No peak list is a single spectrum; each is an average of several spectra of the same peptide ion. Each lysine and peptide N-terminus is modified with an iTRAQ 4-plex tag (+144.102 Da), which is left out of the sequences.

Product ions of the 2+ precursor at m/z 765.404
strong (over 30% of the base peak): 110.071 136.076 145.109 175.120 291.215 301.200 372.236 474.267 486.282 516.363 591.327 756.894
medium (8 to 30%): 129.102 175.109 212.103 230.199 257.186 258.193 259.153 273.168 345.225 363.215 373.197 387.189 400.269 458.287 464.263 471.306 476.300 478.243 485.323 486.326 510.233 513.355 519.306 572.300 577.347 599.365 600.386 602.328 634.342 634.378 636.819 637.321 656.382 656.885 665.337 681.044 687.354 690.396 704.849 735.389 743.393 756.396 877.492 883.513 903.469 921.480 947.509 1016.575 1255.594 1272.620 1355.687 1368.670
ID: ISEQFTAMFRR (99%)
Modified residues: only the fixed ones
Elemental formula: C65[13C]3H108N19[15N]O18S
Bonds covered: 6 of 10
Interpreted peaks:
145.109 → intact tag
175.120 → y1
230.199 → a1
258.193 → b1
345.225 → b2
474.267 → b3
591.327 → y4-H2O
602.328 → b4
636.819 → y10++
637.321 → y10++ 13C
756.396 → prec-H2O++
756.894 → prec-NH3++
903.469 → b7-H2O
921.480 → b7
1255.594 → y10-NH3
1272.620 → y10
1355.687 → b10

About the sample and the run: Source species: Plasmodium falciparum. These are HCD spectra.